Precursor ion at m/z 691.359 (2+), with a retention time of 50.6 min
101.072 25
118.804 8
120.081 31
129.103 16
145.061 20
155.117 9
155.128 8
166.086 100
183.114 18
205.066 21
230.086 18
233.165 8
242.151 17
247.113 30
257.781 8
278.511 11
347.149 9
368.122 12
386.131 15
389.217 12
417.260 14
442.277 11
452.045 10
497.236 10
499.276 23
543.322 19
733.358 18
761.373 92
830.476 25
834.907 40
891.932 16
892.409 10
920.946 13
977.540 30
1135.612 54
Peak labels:
120.08	imm. F
155.13	y1
183.11	b2-CH4SO
247.11	b2
442.28	y4
543.32	y5
830.48	y8
977.54	y9
1135.61	y11
Likeliest peptide: VM(ox)GTFSTVTSTVK(+8) - 99%
Modified residues: oxidation on M2 and a heavy SILAC label on K13 | Bond coverage: 6 of 12 | From protein: Signal recognition particle receptor subunit alpha (SRPRA, P08240) | Protein positions: 374-386 | Taxon: Homo sapiens | Residues the ladder does not order: V1-M2, G3-T4, S6-V8, S10-V12

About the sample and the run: Material from Homo sapiens was analysed. Gastric cancer cell lysates mixed with a heavy SILAC-labelled reference proteome, digested, peptides fractionated, and fractions analysed by LC-MS/MS on a Q Exactive. Sample details: strain: SNU-1; material: cells; health: stomach cancer; fraction: fraction 7. Enzymatic digestion was performed using trypsin. How were the spectra acquired? On Q Exactive, using HCD.